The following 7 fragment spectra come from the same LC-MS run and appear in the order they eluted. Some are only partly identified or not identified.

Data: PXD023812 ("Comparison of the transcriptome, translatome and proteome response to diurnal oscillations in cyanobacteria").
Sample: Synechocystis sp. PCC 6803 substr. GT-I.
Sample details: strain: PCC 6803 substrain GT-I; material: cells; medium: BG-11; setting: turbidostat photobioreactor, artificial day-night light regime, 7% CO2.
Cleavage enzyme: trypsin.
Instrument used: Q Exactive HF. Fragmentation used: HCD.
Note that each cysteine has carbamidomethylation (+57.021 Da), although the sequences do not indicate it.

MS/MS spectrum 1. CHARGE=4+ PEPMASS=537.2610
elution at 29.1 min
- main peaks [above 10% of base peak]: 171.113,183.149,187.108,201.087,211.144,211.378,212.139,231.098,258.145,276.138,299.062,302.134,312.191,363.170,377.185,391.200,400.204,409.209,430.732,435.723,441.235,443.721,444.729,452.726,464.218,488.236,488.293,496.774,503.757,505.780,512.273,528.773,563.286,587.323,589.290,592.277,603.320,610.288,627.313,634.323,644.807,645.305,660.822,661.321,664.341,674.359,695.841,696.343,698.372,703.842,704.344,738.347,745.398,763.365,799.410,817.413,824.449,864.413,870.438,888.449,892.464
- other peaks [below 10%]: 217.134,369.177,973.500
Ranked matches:
* FPYTTQTQGNNFAADQRGK at M+2 (99%)
Modified residues: none | Molecular formula: C93H138N28O31 | Intensity explained: 24% | Precursor neutral mass: 2145.015 Da (M+2 peak) | Residues the ladder does not order: F1-T5, T7-Q8, G9-N10, Q16-K19
What each peak is:
y4	488.293
y5	603.320
y6	674.359
y7	745.398
y8	892.464
y9++	503.757
y11++	589.290
y13++	703.842
b5	610.288
b6	738.347
y2-NH3	187.108
y12-NH3++	644.807
b5-H2O	592.277
a2	217.134
y12-NH3++ iso1	645.305
y13++ iso1	704.344

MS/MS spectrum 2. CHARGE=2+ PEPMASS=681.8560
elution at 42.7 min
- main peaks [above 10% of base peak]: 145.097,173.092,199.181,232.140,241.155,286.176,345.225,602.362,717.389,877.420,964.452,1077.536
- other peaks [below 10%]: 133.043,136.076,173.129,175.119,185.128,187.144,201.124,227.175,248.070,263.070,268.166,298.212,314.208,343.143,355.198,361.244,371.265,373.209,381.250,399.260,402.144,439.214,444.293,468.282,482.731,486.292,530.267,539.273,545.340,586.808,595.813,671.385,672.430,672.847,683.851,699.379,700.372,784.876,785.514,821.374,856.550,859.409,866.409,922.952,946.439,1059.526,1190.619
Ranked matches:
* TALLSCN[Deamidated]GTVLGR (99%)
Modified residues: deamidation on N7 | Molecular formula: C56H99N17O20S | Intensity explained: 90% | Precursor neutral mass: 1361.697 Da | Residues the ladder does not order: T1-A2
What each peak is:
y1	175.119
y2	232.140
y3	345.225
y4	444.293
y5	545.340
y6	602.362
y7	717.389
y8	877.420
y8++	439.214
y9	964.452
y9++	482.731
y10	1077.536
y10++	539.273
y11	1190.619
y11++	595.813
b2	173.092
b3	286.176
b4	399.260
b5	486.292
y7-H2O	699.379
y8-H2O	859.409
y9-H2O	946.439
y10-H2O	1059.526
y10-H2O++	530.267
y11-H2O++	586.808
b3-H2O	268.166
b4-H2O	381.250
b5-H2O	468.282
a2	145.097
a4	371.265
p-H2O++	672.847
internal LS-CO	173.129
internal AL	185.128
internal LL-CO	199.181
internal LS	201.124
internal LL	227.175
internal SC	248.070
internal ALL	298.212
internal LLS	314.208
Imm-C(cam)	133.043

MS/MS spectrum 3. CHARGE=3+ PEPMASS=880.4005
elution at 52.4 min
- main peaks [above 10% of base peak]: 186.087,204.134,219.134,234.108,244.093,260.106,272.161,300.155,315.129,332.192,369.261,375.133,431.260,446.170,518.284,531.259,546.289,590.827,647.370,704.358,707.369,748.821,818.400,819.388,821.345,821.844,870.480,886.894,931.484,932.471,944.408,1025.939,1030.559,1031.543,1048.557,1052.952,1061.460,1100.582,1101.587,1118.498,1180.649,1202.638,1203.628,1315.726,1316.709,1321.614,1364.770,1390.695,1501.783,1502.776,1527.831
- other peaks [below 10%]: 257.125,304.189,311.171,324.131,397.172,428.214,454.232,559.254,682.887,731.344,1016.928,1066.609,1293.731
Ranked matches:
* AN[Deamidated]HGLSGDARDEANSYLDYAIN[Deamidated]ALS (65%)
* ANHGLSGDARDEAN[Deamidated]SYLDYAIN[Deamidated]ALS (15%)
Same sequence; the site is what is uncertain.
Precursor neutral mass: 2638.180 Da
What each peak is, taking the likeliest candidate:
y2	219.134
y5	518.284
b3	324.131
b15++	748.821
b17++	886.894
b18++	944.408
b19++	1025.939
b20++	1061.460
y3-H2O	272.161
b16-H2O++	821.345
b16-NH3++	821.844
b19-H2O++	1016.928
b20-NH3++	1052.952

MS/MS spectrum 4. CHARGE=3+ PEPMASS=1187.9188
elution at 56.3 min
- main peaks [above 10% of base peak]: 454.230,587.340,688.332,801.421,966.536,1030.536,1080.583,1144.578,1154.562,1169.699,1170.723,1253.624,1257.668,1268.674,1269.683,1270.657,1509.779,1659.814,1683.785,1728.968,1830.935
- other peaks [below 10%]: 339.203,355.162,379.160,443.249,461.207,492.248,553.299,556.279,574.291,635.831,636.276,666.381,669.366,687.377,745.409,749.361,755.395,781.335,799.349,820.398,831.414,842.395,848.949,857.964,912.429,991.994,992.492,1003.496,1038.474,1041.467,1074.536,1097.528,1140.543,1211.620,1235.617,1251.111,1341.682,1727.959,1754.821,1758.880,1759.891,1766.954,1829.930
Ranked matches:
* EETVEPEQVVLPQLDDETPAAPVAEESAPIETK at M+1 (90%)
Modified residues: none | Molecular formula: C154H246N36O60 | Intensity explained: 32% | Precursor neutral mass: 3560.735 Da (M+1 peak) | Residues the ladder does not order: E2-V9, P12-T18, P19-A20, P22-V23, S27-A28, P29-K33
What each peak is:
y5	587.340
y7	745.409
y9	1003.496
y10	1074.536
y12	1270.657
y12++	635.831
y13	1341.682
y15	1509.779
y15++	755.395
y22++	1154.562
y32+++	1144.578
b9	1041.467
b10	1140.543
b11	1253.624
y21-NH3++	1097.528
b11-H2O	1235.617
internal LPQ	339.203
internal PEQ	355.162
internal PEQV	454.230
internal PEQVV	553.299
internal PEQVVL	666.381

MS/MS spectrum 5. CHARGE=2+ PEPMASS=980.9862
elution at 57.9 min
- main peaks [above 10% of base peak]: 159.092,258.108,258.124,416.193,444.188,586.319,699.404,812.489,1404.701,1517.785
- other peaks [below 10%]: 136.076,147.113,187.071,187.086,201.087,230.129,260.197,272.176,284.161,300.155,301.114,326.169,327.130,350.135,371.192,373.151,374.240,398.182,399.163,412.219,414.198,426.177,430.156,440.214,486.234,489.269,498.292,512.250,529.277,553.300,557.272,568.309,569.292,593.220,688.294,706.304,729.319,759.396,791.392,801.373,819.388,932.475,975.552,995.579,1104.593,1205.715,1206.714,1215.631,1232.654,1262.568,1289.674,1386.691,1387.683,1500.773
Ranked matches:
* ADAWLN[Deamidated]GQEYLLPDNLK (99%)
Modified residues: deamidation on N6 | Molecular formula: C89H133N21O29 | Intensity explained: 84% | Precursor neutral mass: 1959.958 Da | Residues the ladder does not order: A1-D2
What each peak is:
y1	147.113
y2	260.197
y3	374.240
y4	489.269
y5	586.319
y6	699.404
y7	812.489
y8	975.552
y9	1104.593
y10	1232.654
y11	1289.674
y12	1404.701
y13	1517.785
y13++	759.396
b2	187.071
b3	258.108
b4	444.188
b5	557.272
b7	729.319
b11	1262.568
y5-H2O	568.309
y5-NH3	569.292
y10-NH3	1215.631
y12-H2O	1386.691
y12-NH3	1387.683
b4-H2O	426.177
a4	416.193
a5	529.277
internal AW-CO	230.129
internal AW	258.124
internal N[Deamidated]GQ	301.114
internal LPD	326.169
internal PDN	327.130
internal DAW	373.151
internal LN[Deamidated]GQ	414.198
internal N[Deamidated]GQE	430.156
internal LPDN	440.214
internal DAWL	486.234
Imm-Y	136.076
Imm-W	159.092

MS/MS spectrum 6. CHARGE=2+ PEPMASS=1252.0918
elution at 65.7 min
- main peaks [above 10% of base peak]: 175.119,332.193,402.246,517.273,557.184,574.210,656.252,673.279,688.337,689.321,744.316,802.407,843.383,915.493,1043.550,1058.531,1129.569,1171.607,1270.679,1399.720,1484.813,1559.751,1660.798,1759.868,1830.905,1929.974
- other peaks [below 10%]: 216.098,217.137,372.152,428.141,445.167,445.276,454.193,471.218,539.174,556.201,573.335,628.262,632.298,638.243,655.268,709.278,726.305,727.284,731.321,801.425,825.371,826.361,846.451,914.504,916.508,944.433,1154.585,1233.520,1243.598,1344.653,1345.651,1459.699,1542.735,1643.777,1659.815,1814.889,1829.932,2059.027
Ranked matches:
* NSAGN[Deamidated]EVAVTCEVQQLLGDN[Deamidated]QVR (65%)
* N[Deamidated]SAGNEVAVTCEVQQLLGDN[Deamidated]QVR (25%)
Same sequence; the site is what is uncertain.
Precursor neutral mass: 2502.169 Da
What each peak is, taking the likeliest candidate:
y1	175.119
y3	402.246
y4	517.273
y5	632.298
y6	689.321
y7	802.407
y8	915.493
y9	1043.550
y10	1171.607
y11	1270.679
y12	1399.720
y13	1559.751
y14	1660.798
y15	1759.868
y16	1830.905
y17	1929.974
y18	2059.027
b5	445.167
b6	574.210
b7	673.279
b8	744.316
b9	843.383
b10	944.433
b12	1233.520
y10-NH3	1154.585
y13-NH3	1542.735
y14-NH3	1643.777
b5-NH3	428.141
b6-H2O	556.201
b6-NH3	557.184
b7-H2O	655.268
b7-NH3	656.252
b8-H2O	726.305
b8-NH3	727.284
b9-H2O	825.371
b9-NH3	826.361
internal SAG	216.098

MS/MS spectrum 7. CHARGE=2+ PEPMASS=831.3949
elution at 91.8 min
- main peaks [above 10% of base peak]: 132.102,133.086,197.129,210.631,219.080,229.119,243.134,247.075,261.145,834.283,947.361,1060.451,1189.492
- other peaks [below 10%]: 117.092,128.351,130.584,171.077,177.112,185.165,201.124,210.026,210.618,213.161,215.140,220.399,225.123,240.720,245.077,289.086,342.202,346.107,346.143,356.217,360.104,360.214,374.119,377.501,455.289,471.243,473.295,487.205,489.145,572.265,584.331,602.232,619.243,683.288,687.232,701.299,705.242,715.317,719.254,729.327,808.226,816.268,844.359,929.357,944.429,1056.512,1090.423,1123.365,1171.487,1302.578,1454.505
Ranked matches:
* DMVDDEELLELVEL (99%)
Modified residues: none | Molecular formula: C71H116N14O29S | Intensity explained: 70% | Precursor neutral mass: 1660.775 Da | Peptide ends: one end was not made by the enzyme | Residues the ladder does not order: D1-M2, D4-E6
What each peak is:
y1	132.102
y2	261.145
y3	360.214
y4	473.295
b2	247.075
b3	346.143
b6	705.242
b7	834.283
b8	947.361
b9	1060.451
b10	1189.492
b11	1302.578
y2-H2O	243.134
y3-H2O	342.202
y4-H2O	455.289
y5-H2O	584.331
b6-H2O	687.232
b7-H2O	816.268
b8-H2O	929.357
b10-H2O	1171.487
a2	219.080
internal LV-CO	185.165
internal VE-CO	201.124
internal LV	213.161
internal VE	229.119
internal DE	245.077
internal ELL	356.217
internal DDE	360.104
internal DEE	374.119
internal ELVE	471.243
internal DEEL	487.205
internal DDEE	489.145